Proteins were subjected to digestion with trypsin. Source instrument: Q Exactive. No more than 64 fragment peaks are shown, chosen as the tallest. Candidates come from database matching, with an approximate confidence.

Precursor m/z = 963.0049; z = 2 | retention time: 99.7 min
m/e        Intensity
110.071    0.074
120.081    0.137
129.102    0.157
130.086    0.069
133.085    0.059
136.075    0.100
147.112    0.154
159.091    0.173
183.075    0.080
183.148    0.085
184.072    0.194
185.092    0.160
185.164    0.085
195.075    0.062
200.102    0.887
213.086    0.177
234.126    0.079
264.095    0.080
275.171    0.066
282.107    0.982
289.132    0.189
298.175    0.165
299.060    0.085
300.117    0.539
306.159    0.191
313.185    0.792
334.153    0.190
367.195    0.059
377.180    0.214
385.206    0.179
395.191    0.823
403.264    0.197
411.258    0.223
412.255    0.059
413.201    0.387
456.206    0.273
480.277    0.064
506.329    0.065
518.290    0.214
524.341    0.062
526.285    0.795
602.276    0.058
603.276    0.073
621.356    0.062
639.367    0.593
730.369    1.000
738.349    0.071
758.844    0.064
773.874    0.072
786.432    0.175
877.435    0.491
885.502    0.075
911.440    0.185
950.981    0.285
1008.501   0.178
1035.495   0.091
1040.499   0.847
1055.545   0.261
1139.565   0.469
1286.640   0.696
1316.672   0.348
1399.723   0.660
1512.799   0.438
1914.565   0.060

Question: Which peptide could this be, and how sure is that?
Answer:
* DPSIILFVYFPDDKQK	very strong, 99%

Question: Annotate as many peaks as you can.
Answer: imm F = 120.08; y1-H2O = 129.10; y1-NH3 = 130.09; imm Y = 136.08; y1 = 147.11; a2 = 185.09; b2-H2O = 195.08; b2 = 213.09; y2 = 275.17; b3-H2O = 282.11; int(PSI) = 298.18; b3 = 300.12; a4 = 385.21; b4-H2O = 395.19; y3 = 403.26; int(PSII) = 411.26; b4 = 413.20; int(PDDK) = 456.21; y4 = 518.29; int(PSIIL) = 524.34; b5 = 526.29; b6-H2O = 621.36; b6 = 639.37; y6 = 730.37; b7 = 786.43; y7 = 877.44; b8 = 885.50; y8 = 1040.50; y9 = 1139.57; y10 = 1286.64; y11 = 1399.72; y12 = 1512.80